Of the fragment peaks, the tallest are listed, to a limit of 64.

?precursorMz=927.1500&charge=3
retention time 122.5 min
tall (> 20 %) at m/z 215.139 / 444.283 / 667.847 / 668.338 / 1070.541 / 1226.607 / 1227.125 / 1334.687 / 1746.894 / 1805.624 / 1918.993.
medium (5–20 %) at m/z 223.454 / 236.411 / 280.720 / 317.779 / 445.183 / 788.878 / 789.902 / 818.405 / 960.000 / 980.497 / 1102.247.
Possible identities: {"TLLGQQGYATLADIPEKVDMVDVFR": "probable"}
PTMs: none; Molecular formula: C124H199N31O39S; Theoretical neutral mass: 2778.4262 Da; Matched intensity: 53%; Backbone bonds with an ion: 6 of 24; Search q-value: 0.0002; Measured neutral mass: 2778.428 Da; Order taken from the database: T1-L2, G4-Y8, A9-T10, L11-I14, P15-K17, V18-R25
Interpreted peaks: 980.50: y(8) | 1334.69: y(11) | 667.85: y(11) 2+ | 1746.89: y(15) | 1918.99: y(17) | 960.00: y(17) 2+ | 1226.61: y(22) 2+ | 215.14: b(2)

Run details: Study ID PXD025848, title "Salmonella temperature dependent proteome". Organism(s): Salmonella enterica subsp. enterica serovar Typhimurium str. 14028S. Proteolysis: trypsin. These spectra were measured on Q Exactive.